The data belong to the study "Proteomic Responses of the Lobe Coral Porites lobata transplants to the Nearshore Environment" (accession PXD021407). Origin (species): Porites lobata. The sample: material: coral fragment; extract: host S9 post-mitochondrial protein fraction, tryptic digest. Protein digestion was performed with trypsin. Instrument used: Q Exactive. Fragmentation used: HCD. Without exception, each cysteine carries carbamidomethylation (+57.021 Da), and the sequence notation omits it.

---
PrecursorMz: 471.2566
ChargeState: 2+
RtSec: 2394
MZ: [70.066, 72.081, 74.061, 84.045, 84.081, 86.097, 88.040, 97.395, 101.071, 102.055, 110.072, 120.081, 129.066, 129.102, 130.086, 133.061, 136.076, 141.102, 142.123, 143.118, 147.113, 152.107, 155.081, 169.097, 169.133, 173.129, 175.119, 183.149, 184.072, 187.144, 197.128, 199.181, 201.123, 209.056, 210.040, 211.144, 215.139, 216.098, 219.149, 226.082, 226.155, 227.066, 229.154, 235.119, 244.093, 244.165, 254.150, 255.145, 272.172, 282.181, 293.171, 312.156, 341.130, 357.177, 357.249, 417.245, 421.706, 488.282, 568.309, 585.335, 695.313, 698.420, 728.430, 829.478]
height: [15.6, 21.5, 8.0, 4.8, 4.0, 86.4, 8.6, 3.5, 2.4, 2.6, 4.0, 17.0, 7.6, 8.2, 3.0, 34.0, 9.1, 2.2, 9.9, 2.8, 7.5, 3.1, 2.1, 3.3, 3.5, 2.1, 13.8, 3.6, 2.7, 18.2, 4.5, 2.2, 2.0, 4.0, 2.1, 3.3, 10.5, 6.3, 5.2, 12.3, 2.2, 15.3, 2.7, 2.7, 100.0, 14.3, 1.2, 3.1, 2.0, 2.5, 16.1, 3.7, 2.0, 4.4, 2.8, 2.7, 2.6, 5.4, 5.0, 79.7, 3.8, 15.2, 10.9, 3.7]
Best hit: DQLPAIER
Reliability: 98%
Modifications: none; Calculated mass: 940.4978 Da; Error: +0.9 ppm; Backbone bonds with an ion: 5 of 7; Protein match: VOC domain-containing protein (PLOB_00017584, A0ABN8NH08); Location: 206-213; Protein's organism: Porites lobata; Neutral mass: 940.499 Da; Peptide ends: one end was not made by the enzyme; Order taken from the database: D1-Q2, I6-E7
Peak labels:
m/z 175.119: y1
m/z 417.245: y3
m/z 488.282: y4
m/z 585.335: y5
m/z 293.171: y5 2+
m/z 698.420: y6
m/z 244.093: b2
m/z 357.177: b3
m/z 568.309: y5-NH3
m/z 226.082: b2-H2O
m/z 227.066: b2-NH3
m/z 88.040: a1
m/z 216.098: a2
m/z 141.102: int PA-CO
m/z 169.097: int PA
m/z 183.149: int LP-CO
m/z 211.144: int LP
m/z 282.181: int LPA
m/z 70.066: imm P
m/z 84.045: imm E-H2O
m/z 86.097: imm L/I
m/z 101.071: imm Q
m/z 102.055: imm E